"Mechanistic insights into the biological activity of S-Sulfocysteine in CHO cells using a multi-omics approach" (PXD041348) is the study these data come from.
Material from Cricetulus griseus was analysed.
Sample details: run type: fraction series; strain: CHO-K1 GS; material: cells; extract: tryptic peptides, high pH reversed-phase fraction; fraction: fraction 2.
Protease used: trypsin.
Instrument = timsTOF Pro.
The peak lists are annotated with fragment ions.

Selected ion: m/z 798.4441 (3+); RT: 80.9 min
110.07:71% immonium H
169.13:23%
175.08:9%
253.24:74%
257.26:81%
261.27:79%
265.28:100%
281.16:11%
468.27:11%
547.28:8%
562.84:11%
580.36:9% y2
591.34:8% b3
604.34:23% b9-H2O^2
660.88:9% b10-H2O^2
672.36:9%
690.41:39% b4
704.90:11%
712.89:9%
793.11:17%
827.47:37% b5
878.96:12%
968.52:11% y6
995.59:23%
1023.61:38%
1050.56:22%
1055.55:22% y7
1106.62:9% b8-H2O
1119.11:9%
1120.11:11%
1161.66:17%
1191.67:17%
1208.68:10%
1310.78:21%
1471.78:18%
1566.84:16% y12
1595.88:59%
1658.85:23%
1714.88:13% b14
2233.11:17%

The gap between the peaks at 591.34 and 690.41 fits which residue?
The gap is 99.07, which matches valine (V), residue mass 99.07.

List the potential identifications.
(tmtpro)-QGTVHPVTTISSSDVEK(tmtpro), probability 99%

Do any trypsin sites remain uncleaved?
Missed cleavages: none.

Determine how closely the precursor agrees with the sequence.
Calculated m/z: 798.4438; error: +0.4 ppm.

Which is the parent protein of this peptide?
Protein mono-ADP-ribosyltransferase PARP12 (Parp12, A0A8C2LU62), residues 420 to 436.